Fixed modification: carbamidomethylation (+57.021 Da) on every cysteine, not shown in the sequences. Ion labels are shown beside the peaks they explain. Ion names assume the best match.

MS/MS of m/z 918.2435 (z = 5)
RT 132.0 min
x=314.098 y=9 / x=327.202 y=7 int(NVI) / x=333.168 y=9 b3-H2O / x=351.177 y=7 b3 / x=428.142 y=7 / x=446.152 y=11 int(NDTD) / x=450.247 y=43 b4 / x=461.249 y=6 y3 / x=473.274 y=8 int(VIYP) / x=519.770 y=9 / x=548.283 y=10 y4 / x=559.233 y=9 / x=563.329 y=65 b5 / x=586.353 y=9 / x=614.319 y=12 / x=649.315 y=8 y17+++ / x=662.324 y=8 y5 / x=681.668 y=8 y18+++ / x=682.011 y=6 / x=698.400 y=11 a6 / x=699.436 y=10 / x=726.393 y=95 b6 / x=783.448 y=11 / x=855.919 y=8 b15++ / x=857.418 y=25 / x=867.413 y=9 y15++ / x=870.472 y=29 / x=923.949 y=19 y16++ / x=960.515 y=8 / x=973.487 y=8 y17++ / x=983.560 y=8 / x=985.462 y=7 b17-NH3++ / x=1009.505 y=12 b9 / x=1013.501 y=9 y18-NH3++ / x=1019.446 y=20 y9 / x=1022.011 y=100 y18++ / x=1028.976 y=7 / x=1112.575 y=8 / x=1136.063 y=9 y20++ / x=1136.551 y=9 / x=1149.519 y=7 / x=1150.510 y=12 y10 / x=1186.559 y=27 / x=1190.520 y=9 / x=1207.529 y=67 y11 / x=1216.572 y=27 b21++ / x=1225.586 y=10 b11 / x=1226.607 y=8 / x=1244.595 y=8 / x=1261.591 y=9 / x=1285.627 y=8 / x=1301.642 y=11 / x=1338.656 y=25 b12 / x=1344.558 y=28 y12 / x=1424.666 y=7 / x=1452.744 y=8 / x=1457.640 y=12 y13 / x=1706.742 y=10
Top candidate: HVNVIYPDASEIKEDYINDTDIPVLYLLHGMGGNENSWQK
Match confidence: 0.90
Also possible: n/a
Modified residues: none
Molecular formula: C205H308N52O66S
Cleavages seen: 22 of 39
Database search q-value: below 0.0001
Protein: Esterase family protein (IGS65_001445, A0AAX1K348)
Location: 18-57
Taxon: Streptococcus mutans

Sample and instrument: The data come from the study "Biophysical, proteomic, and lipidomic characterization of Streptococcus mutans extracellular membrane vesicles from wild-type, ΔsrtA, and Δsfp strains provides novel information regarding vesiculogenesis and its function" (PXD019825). In terms of species, the sample is from Streptococcus mutans serotype C. Sample conditions: material: cytoplasmic membrane; medium: Terleckyj defined medium; genotype: sfp deletion. The peptides come from proteins digested with trypsin. Acquisition was done on Q Exactive HF.